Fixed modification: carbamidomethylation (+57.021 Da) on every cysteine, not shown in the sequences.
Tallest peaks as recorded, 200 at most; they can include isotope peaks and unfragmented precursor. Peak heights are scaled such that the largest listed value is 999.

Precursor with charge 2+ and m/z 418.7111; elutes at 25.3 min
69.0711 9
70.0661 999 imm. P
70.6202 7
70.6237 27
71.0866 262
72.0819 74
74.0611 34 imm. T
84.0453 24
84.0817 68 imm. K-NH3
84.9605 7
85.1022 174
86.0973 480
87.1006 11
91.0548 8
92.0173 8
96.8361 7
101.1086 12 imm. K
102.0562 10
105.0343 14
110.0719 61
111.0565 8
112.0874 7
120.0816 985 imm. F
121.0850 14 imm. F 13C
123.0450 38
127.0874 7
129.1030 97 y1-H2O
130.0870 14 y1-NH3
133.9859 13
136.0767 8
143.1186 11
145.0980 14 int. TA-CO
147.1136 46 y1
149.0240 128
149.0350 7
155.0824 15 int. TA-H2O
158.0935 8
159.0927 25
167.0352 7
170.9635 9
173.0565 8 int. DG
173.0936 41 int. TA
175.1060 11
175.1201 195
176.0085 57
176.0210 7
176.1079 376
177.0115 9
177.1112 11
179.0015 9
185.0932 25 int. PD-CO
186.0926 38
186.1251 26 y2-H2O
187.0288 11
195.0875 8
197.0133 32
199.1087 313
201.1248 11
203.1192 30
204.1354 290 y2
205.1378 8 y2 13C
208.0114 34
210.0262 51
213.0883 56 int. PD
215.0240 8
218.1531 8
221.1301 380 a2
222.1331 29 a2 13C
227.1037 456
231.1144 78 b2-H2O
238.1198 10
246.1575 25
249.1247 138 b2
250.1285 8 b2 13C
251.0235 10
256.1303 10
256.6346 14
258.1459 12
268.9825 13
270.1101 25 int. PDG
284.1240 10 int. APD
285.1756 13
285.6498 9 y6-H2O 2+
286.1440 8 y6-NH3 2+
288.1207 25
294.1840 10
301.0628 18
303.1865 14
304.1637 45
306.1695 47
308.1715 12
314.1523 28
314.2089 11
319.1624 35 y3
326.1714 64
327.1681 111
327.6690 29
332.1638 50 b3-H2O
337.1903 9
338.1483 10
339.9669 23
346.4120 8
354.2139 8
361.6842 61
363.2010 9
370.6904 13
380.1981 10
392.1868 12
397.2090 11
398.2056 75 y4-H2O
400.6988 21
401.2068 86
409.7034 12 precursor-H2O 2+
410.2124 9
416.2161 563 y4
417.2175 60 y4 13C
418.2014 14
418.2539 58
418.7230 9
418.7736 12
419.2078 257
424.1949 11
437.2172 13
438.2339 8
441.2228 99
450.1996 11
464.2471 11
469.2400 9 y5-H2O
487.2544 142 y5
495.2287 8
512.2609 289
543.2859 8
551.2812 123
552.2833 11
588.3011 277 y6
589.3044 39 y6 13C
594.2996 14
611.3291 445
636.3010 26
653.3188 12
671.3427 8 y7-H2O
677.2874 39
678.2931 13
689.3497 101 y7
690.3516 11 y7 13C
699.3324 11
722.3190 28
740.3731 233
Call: FTTAPDGK
Conf.: 0.99
Theoretical neutral mass: 835.4076 Da | Precursor mass error: +0.1 ppm | Intensity explained: 46% | Measured neutral mass: 835.408 Da

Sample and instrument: enzyme=trypsin. Source instrument: Q Exactive.